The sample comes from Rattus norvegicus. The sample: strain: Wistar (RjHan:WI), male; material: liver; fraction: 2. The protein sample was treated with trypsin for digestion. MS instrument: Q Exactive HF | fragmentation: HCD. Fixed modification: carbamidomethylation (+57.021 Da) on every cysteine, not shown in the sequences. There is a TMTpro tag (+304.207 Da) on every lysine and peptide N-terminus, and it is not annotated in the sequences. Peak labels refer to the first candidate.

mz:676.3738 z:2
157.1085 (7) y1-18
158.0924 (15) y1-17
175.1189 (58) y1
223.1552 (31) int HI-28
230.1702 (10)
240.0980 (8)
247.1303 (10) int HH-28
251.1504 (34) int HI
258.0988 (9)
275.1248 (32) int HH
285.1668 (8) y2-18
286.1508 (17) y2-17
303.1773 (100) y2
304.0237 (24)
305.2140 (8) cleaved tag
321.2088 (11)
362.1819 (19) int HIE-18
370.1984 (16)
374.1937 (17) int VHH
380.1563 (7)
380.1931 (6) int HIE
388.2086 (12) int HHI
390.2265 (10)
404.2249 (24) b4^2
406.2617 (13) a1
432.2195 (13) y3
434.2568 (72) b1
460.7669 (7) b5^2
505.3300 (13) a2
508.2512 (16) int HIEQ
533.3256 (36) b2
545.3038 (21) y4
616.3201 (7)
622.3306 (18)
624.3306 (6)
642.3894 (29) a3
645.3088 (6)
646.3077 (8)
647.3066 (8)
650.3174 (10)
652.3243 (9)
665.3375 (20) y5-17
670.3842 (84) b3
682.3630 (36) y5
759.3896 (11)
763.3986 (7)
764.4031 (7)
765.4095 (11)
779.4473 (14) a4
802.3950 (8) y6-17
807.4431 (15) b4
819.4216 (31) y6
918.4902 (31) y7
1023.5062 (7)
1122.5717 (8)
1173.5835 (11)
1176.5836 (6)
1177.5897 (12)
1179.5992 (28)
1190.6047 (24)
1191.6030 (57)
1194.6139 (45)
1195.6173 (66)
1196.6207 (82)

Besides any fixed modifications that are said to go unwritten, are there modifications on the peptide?
No reportable modification.

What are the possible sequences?
1. EVHHIEQR - 99%